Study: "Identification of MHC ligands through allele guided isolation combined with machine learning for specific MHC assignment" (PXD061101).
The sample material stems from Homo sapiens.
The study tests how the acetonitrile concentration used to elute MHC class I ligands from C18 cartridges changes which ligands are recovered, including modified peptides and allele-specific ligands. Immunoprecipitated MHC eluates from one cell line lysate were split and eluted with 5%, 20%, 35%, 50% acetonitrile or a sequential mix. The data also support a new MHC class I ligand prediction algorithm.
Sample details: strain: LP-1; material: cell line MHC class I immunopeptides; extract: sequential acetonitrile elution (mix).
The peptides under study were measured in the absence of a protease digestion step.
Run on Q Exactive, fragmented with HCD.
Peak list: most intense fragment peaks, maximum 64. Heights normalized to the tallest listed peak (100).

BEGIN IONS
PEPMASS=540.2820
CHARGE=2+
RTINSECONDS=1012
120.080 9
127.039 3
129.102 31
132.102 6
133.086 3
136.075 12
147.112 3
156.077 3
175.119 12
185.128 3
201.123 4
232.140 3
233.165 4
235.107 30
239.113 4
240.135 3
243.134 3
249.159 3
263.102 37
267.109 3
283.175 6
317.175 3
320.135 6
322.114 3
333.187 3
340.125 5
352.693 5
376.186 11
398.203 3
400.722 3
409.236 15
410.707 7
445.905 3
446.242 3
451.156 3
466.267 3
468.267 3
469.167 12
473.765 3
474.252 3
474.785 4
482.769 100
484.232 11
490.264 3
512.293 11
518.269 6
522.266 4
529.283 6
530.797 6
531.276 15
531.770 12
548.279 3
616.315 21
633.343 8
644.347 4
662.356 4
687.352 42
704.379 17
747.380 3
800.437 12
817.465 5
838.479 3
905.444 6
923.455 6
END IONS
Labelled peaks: 175.119 y1 +R | 232.140 y2 +G | 333.187 y3 +T | 633.343 y6 +SGR | 317.175 y6 2+ | 704.379 y7 +A | 352.693 y7 2+ | 817.465 y8 +I | 409.236 y8 2+ | 482.769 y9 2+ +F | 263.102 b2 +DF | 376.186 b3 +I | 747.380 b7 | 905.444 b9 +TG | 529.283 y5-NH3 | 616.315 y6-NH3 | 687.352 y7-NH3 | 800.437 y8-NH3 | 400.722 y8-NH3 2+ | 473.765 y9-H2O 2+ | 474.252 y9-NH3 2+ | 235.107 a2 | 531.276 precursor-H2O 2+ | 531.770 precursor-NH3 2+ | 185.128 IA internal | 120.080 imm F
Best hit: DFIASGRTGR [0.99]
Modifications: none | Mass error: -2.3 ppm | Explained intensity: 65% | Source protein: cAMP-dependent protein kinase inhibitor alpha (PKIA, P61925) | Measured neutral mass: 1078.549 Da | Order taken from the database: S5-R7